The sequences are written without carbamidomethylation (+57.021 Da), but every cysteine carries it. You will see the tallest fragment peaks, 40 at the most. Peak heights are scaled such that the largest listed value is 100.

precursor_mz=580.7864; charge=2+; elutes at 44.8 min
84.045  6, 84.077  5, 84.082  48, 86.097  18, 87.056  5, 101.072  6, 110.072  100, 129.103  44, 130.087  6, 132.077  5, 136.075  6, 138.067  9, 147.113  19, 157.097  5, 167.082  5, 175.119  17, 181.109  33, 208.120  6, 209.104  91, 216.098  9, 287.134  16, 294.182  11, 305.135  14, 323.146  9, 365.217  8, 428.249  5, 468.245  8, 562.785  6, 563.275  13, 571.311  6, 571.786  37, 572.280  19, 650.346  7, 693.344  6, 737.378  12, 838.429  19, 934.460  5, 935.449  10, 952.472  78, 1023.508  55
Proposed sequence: HANTSSSITSR - secure, 99%
Mods: none
Molecular formula: C45H77N17O19
Calculated monoisotopic mass: 1159.5582 Da
Precursor mass error: +0.1 ppm
Explained intensity: 68%
Backbone bonds with an ion: 6 of 10
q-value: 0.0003
Protein: Transcriptional regulatory protein UME6 (UME6, P39001)
Residues: 400-410
Measured neutral mass: 1159.558 Da
Order not shown by the fragments: S6-S10
Fragment assignments: imm. L/I at 86.097 | imm. N at 87.056 | imm. H at 110.072 | y1 at 175.119 | a2 at 181.109 | b2 at 209.104 | internal NT at 216.098 | internal ANT at 287.134 | b3-H2O at 305.135 | b3 at 323.146 | p-H2O++ at 571.786 | y6 at 650.346 | y7 at 737.378 | y8 at 838.429 | y9-H2O at 934.460 | y9-NH3 at 935.449 | y9 at 952.472 | y10 at 1023.508

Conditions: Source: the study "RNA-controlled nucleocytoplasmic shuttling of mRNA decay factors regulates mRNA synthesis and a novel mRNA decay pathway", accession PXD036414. The sample comes from Saccharomyces cerevisiae. Sample conditions: treatment: anti-FLAG pull-down (bait Xrn1-FLAG); extract: SDS-PAGE in-gel tryptic digest. enzyme=trypsin. Instrument = Q Exactive; fragmentation = HCD.